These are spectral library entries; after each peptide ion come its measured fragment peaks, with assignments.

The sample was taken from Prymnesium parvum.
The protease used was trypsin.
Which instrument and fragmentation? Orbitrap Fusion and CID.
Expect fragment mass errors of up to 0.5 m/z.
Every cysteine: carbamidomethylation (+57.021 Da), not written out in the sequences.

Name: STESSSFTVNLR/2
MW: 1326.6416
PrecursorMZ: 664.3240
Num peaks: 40
219.13 3
247.16 6
288.20 3 y2
300.14 3 b3-H2O
318.16 3 b3
376.01 3
402.26 10 y3
405.19 4 b4
474.06 2 b5-H2O
492.19 3 b5
501.34 9 y4
525.13 3
540.76 100
541.24 31
541.68 3
561.23 2 b6-H2O
590.44 2
602.31 13 y5
645.82 3
646.26 9
649.27 2
651.56 3
654.82 12
655.32 19 prec-H2O^2+
722.39 2
724.48 2
749.36 8 y6
749.73 3
773.32 2
836.20 3
836.59 5 y7
882.43 3
908.46 3 b9-H2O
923.15 3
923.56 5 y8
1010.45 5 y9
1080.59 20
1081.26 4
1081.60 5
1139.60 3 y10
Estimated confidence: 99%

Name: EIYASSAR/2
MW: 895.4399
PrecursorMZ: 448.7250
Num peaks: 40
136.10 14 Y immonium
173.07 4
175.11 8 y1
197.16 7
215.13 13 a2
223.10 5
225.12 5 b2-H2O
243.14 14 b2
246.11 7
251.06 8
275.13 5
315.20 20 y3-H2O
327.66 32 y6^2+
328.20 15
333.23 43 y3
334.13 10
363.63 7
376.26 4
388.19 37 b3-H2O
388.94 4
389.28 6
420.25 100 y4
421.24 21 y4 13C
421.78 7
430.70 18
431.23 66
432.25 7
439.70 85 prec-H2O^2+
440.23 71
442.99 4
459.22 56 b4-H2O
460.22 14 b4-H2O 13C
491.25 26 y5
546.27 37 b5-H2O
547.16 11 b5-H2O 13C
615.25 4
647.35 20
654.37 22 y6
655.29 16
686.38 4
Estimated confidence: 99%

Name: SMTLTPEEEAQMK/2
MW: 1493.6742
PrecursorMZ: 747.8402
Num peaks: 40
278.19 2 y2
302.14 7 b3-H2O
320.10 7 b3
385.24 2
386.24 2
403.13 2
405.26 2
415.27 8 b4-H2O
433.32 3 b4
458.23 3
498.24 12
506.31 2
516.31 21 b5-H2O
534.28 18 b5
629.94 2
631.28 2 b6
633.31 2
638.75 9 y11^2+
639.58 2
681.03 2
712.46 2
729.38 3
729.88 4
730.23 2
733.51 2
734.31 3
735.42 3
738.43 4
738.83 32 prec-H2O^2+
739.47 2
862.53 3
863.58 3
864.39 2
867.89 3
961.49 100 y8
1062.52 30 y9
1175.63 7 y10
1217.51 2 b11
1276.69 5 y11
1348.46 2
Estimated confidence: 99%